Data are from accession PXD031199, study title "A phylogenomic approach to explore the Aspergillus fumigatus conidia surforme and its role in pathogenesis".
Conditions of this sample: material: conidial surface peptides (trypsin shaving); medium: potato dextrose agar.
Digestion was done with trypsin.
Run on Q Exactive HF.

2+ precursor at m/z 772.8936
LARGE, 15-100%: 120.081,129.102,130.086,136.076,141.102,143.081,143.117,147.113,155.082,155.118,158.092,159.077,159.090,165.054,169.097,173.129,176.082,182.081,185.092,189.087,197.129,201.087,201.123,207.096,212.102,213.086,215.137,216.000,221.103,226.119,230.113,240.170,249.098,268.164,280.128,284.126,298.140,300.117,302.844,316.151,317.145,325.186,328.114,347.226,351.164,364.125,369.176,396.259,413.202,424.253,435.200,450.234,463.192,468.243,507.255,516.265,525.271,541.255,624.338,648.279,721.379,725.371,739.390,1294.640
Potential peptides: {"EAPAVGVISDISAQTS": 0.90}
Elemental formula: C65H109N17O26
Calculated monoisotopic mass: 1543.7730 Da
Mass error: -0.2 ppm
Explained intensity: 16%
Backbone bonds with an ion: 7 of 15
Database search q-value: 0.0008
Interpreted peaks: y2 at 207.096, b2 at 201.087, b3 at 298.140, b4 at 369.176, b5 at 468.243, b6 at 525.271, b7 at 624.338, y2-H2O at 189.087, y3-H2O at 317.145, b3-H2O at 280.128, b4-H2O at 351.164, b5-H2O at 450.234, b6-H2O at 507.255